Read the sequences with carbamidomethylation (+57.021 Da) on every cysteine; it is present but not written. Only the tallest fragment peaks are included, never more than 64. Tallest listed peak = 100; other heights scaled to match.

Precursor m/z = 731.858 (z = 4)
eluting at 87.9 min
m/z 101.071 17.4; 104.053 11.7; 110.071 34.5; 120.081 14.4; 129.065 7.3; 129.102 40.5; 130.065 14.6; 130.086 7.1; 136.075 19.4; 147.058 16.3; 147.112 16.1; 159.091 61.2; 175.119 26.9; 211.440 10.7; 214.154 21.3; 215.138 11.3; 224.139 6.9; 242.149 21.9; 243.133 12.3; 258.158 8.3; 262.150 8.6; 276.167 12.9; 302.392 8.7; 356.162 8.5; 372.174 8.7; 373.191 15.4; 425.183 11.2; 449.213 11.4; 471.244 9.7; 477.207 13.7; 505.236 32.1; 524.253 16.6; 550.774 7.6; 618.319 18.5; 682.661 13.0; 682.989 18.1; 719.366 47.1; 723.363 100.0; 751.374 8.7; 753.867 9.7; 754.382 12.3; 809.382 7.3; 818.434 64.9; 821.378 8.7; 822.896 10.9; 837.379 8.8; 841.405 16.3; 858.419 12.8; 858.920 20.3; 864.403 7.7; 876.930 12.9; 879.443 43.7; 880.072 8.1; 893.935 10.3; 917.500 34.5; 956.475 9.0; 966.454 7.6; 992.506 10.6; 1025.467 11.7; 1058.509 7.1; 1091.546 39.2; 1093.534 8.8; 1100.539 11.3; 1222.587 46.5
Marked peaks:
  147.112 y1 +K
  879.443 y8
  1093.534 y10 +VN[Deamidated]
  754.382 y13^2 +EER
  822.896 y14^2 +H
  858.419 y15^2 +A
  893.935 y16^2 +A
  1058.509 y19^2 +TDL
  276.167 b2 +KF
  809.382 b6
  1025.467 b8 +TD
  682.661 b17^3
  129.102 y1-H2O
  130.086 y1-NH3
  258.158 b2-H2O
  101.071 Imm-Q
  110.071 Imm-H
  120.081 Imm-F
  682.989 b17^3 13C
  858.920 y15^2 13C
Proposed sequence: KFEEFQTDLAAHEERVN[Deamidated]EVSQFAAK, 30%; alternatively KFEEFQTDLAAHEERVNEVSQ[Deamidated]FAAK, 10%
The peaks do not settle the modification site.

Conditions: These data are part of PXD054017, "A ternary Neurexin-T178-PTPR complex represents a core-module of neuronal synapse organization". Species in the dataset: Mus musculus and Rattus norvegicus. Recorded for this sample: material: brain membrane fraction; treatment: none (input membranes); method: Q Exactive HF-X, HCD top25. The peptides result from digestion with trypsin. Fragment ions were generated by HCD.